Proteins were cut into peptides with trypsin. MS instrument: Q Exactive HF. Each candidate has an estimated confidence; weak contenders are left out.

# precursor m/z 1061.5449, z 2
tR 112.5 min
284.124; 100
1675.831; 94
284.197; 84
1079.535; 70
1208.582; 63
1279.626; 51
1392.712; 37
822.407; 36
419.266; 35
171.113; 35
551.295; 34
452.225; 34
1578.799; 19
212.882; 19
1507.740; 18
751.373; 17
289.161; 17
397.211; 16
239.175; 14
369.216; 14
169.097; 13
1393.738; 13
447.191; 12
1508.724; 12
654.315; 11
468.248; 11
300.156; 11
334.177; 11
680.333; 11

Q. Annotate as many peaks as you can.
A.
- 289.161: y3 +GGR
- 452.225: y4 +Y
- 551.295: y5 +V
- 680.333: y6 +E
- 751.373: y7 +A
- 822.407: y8 +A
- 1079.535: y11 +GSI
- 1208.582: y12 +E
- 1279.626: y13 +A
- 1392.712: y14 +L
- 1507.740: y15 +D
- 1675.831: y17 +PA
- 171.113: b2 +LG
- 284.197: b3 +L
- 169.097: int(PA)
- 284.124: int(PAD)
- 300.156: int(ADL)
- 334.177: int(GLY)
- 468.248: int(PADLA)

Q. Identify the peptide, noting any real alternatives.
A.
1) LGLYPADLAEGSIAAEVYGGR [99%]

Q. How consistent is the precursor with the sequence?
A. Error in ppm: +0.5 (calculated m/z 1061.5444).

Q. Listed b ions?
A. b2 and b3.